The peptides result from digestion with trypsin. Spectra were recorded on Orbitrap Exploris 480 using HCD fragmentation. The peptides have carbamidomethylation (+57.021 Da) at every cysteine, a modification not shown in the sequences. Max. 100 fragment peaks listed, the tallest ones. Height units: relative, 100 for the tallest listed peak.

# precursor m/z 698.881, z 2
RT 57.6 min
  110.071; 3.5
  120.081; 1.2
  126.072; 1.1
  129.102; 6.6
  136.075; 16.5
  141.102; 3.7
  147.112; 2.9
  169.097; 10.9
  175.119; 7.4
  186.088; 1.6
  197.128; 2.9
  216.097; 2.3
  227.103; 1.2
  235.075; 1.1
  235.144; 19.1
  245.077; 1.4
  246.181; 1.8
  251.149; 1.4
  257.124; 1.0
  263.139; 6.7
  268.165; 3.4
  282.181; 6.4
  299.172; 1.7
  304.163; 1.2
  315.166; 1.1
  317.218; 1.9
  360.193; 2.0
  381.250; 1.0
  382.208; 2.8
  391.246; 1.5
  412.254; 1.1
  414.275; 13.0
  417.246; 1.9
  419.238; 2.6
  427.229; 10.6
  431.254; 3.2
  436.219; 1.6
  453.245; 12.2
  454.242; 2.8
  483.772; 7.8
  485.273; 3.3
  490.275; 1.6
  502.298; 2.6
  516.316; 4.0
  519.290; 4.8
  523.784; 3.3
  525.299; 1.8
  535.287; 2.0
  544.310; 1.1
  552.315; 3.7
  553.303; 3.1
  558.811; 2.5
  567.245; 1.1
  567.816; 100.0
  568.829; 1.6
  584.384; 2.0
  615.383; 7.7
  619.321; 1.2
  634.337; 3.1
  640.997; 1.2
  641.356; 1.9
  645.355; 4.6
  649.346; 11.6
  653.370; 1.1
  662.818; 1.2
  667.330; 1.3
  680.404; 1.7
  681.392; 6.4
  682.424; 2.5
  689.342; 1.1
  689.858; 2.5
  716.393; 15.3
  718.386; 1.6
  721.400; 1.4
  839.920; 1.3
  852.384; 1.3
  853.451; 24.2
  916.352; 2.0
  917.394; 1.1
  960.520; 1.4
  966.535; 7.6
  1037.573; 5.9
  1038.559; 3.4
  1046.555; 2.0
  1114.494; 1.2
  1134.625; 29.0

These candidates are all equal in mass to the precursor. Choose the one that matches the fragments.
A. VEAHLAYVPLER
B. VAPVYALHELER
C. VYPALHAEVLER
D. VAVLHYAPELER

The answer is C. The b and y ions that match come to 4 for A, 5 for B, 18 for C and 4 for D.

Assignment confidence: 99%
Annotated peaks: 110.071: immonium H, 136.075: immonium Y, 141.102: internal-PA-CO, 169.097: internal-PA, 175.119: y(1), 235.144: a(2), 251.149: internal-LH, 263.139: b(2), 282.181: internal-PAL, 304.163: y(2), 360.193: b(3), 417.246: y(3), 419.238: internal-PALH, 427.229: y(7)++, 483.772: y(8)++, 490.275: internal-PALHA, 516.316: y(4), 519.290: y(9)++, 544.310: b(5), 558.811: y(10)-H2O++, 567.816: y(10)++, 619.321: internal-PALHAE, 645.355: y(5), 649.346: y(11)++, 716.393: y(6), 853.451: y(7), 966.535: y(8), 1037.573: y(9), 1134.625: y(10)